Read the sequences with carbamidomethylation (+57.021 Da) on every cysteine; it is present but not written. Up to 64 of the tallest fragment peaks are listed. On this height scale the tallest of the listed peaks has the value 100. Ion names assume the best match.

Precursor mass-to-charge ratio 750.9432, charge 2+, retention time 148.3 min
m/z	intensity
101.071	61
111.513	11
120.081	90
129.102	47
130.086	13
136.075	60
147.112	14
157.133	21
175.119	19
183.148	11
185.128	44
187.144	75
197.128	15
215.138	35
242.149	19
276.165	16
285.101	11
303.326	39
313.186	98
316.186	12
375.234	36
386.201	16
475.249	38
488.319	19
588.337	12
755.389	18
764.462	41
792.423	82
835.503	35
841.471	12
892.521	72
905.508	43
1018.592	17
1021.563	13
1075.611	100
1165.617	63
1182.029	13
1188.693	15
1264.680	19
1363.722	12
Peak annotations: 101.071 = Q immonium; 120.081 = F immonium; 129.102 = y1-H2O; 130.086 = y1-NH3; 147.112 = y1; 157.133 = a2; 185.128 = b2; 242.149 = internal-QI; 313.186 = b3; 386.201 = y3-H2O; 475.249 = y4; 588.337 = y5; 792.423 = y7; 905.508 = y8; 1018.592 = y9; 1075.611 = y10; 1188.693 = y11
Proposed peptide: LAQIGILGFLAEQK
Match confidence: very strong
PTMs: none
Chemical formula: C70H117N17O19
Monoisotopic mass: 1499.8712 Da
Precursor mass error: +0.5 ppm
Backbone bonds with an ion: 9 of 13
Measured neutral mass: 1499.872 Da
Residues whose order the peaks leave open: L1-A2, G8-F9, A11-Q13

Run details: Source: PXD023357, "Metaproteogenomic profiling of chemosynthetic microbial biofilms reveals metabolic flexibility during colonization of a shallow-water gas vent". Sample details: organism: microbial mat metagenome (Epsilon- and Gammaproteobacteria); material: filamentous microbial biofilm; setting: shallow-water marine gas vent, about 3 m depth; extract: total protein, Laemmli buffer and urea, in-gel trypsin digest; method: label-free nanoLC-MS/MS, C18, Q Exactive HF, data-dependent acquisition. Digest: trypsin.